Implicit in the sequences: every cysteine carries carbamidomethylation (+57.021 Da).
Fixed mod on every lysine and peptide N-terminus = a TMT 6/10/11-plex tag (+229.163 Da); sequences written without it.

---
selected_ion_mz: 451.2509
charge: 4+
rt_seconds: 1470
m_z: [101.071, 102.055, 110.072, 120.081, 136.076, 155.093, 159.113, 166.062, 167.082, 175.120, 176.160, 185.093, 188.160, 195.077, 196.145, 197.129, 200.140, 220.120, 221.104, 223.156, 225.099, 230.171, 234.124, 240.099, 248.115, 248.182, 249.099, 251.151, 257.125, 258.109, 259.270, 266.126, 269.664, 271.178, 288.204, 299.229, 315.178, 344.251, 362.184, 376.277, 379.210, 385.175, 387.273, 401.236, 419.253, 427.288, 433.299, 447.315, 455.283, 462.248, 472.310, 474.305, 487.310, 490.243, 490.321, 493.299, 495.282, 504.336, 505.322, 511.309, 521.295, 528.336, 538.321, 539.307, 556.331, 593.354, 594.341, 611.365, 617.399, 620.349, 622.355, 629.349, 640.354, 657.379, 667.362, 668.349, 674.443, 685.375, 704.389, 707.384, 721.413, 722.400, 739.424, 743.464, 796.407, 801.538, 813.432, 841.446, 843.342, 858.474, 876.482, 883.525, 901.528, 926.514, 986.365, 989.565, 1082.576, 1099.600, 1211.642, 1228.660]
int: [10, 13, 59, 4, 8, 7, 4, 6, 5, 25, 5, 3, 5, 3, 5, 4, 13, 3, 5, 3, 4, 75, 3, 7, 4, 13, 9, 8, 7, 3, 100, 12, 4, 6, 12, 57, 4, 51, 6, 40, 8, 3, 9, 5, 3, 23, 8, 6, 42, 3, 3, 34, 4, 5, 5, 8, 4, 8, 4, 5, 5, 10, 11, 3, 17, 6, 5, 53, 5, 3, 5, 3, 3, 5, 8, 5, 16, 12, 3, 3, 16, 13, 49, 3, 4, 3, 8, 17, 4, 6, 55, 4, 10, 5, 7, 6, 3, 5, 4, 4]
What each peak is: 101.071 is immonium Q; 102.055 is immonium E; 110.072 is immonium H; 175.120 is y1; 223.156 is IH-CO internal; 225.099 is HS internal; 230.171 is intact tag; 240.099 is EQ-H2O internal; 251.151 is IH internal; 258.109 is EQ internal; 266.126 is HQ internal; 271.178 is y2-NH3; 288.204 is y2; 299.229 is a1; 379.210 is QIH internal; 387.273 is y3; 427.288 is a2; 455.283 is b2; 474.305 is y4; 495.282 is y8(2+); 528.336 is a3; 538.321 is b3-H2O; 539.307 is b3-NH3; 556.331 is b3; 593.354 is y5-H2O; 594.341 is y5-NH3; 611.365 is y5; 657.379 is a4; 667.362 is b4-H2O; 668.349 is b4-NH3; 685.375 is b4; 721.413 is y6-H2O; 722.400 is y6-NH3; 739.424 is y6; 796.407 is b5-NH3; 813.432 is b5; 858.474 is y7-H2O; 876.482 is y7; 926.514 is b6; 989.565 is y8; 1228.660 is y10-H2O
Top hit: PQTEQIHQHSVLR, probability 0.99
Formula: C75[13C]4H129N24[15N]O23 | Error: -2.9 ppm | Explained intensity: 59% | Bond coverage: 11 of 12 | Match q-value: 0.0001 | Residues whose order the peaks leave open: P1-Q2

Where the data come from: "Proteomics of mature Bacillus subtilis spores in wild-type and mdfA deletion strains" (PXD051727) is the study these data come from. Sampled organism(s): Bacillus subtilis PY79. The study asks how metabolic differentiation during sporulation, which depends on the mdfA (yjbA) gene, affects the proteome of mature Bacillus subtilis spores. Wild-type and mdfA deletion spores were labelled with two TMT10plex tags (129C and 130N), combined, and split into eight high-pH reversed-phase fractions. Experimental condition: strain: PY79; material: mature spores; extract: high pH reversed-phase peptide fraction; fraction: 3. For digestion, trypsin was used. The spectra were recorded on Orbitrap Fusion.